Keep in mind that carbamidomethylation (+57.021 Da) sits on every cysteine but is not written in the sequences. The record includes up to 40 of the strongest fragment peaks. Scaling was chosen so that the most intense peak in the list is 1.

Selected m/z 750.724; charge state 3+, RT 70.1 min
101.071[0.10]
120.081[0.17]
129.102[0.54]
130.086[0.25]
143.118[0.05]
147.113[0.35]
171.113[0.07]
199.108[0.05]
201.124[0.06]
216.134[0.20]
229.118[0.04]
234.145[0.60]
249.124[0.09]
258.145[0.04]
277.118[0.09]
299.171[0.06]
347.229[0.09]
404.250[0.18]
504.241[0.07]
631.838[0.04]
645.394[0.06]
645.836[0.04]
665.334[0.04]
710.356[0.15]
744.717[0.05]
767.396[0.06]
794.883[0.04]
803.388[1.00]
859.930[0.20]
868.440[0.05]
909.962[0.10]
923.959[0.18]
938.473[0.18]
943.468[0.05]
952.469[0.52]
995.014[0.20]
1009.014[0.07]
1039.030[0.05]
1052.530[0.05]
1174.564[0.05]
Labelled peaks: imm(Q) at 101.071 | imm(F) at 120.081 | y_1-18 at 129.102 | y_1-17 at 130.086 | int. AV-28 at 143.118 | y_1 at 147.113 | int. AV at 171.113 | int. LS at 201.124 | y_2-18 at 216.134 | int. VE at 229.118 | y_2 at 234.145 | a_2 at 249.124 | y_5-17(2+) at 258.145 | b_2 at 277.118 | int. LQG at 299.171 | y_3 at 347.229 | y_4 at 404.250 | b_8(2+) at 504.241 | y_6 at 645.394 | b_11(2+) at 645.836 | b_12(2+) at 710.356 | p-18(3+) at 744.717 | b_14-17(2+) at 794.883 | b_14(2+) at 803.388 | b_15(2+) at 859.930 | b_16(2+) at 923.959 | y_9-17 at 943.468 | b_17(2+) at 952.469 | b_18(2+) at 1009.014 | b_19(2+) at 1052.530 | b_10-17 at 1174.564
Sequence: FETERGMRIAVEADLQGLSK
Confidence in the match: 0.99
Modified residues: none
Intensity explained: 88%
Bond coverage: 10 of 19
Organism: Mus musculus

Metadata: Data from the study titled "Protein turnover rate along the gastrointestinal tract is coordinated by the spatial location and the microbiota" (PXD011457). Taxon: Mus musculus. Experimental condition: fraction: SAX fraction pH 3. The digest was prepared with trypsin. Fragmentation was carried out by HCD.